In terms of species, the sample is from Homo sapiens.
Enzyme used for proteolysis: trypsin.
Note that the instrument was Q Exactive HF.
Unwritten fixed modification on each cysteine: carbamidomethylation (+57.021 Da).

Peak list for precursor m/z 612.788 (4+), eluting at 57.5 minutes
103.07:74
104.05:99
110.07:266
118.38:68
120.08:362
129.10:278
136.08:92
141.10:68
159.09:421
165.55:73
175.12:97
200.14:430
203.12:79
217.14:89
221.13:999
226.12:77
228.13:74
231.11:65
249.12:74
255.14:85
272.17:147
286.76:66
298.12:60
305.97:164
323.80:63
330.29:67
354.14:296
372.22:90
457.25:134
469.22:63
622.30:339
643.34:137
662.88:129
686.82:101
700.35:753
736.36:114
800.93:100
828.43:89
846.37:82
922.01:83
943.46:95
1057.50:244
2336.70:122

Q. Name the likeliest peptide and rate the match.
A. TFTDHMLMVEWNDKGWGQPR
How sure: secure, 99%
Close rivals: none found

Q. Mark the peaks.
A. 175.12 [y1]; 272.17 [y2]; 457.25 [y4]; 643.34 [y5]; 700.35 [y6]; 828.43 [y7]; 943.46 [y8]; 1057.50 [y9]; 622.30 [y10++]; 686.82 [y11++]; 736.36 [y12++]; 249.12 [b2]; 846.37 [b7]; 255.14 [y2-NH3]; 231.11 [b2-H2O]; 221.13 [a2]; 226.12 [int. QP]; 354.14 [int. TDH]; 469.22 [int. WGQP]; 104.05 [immonium M]; 110.07 [immonium H]; 120.08 [immonium F]; 159.09 [immonium W]

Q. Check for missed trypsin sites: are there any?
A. It contains 1, located after K14.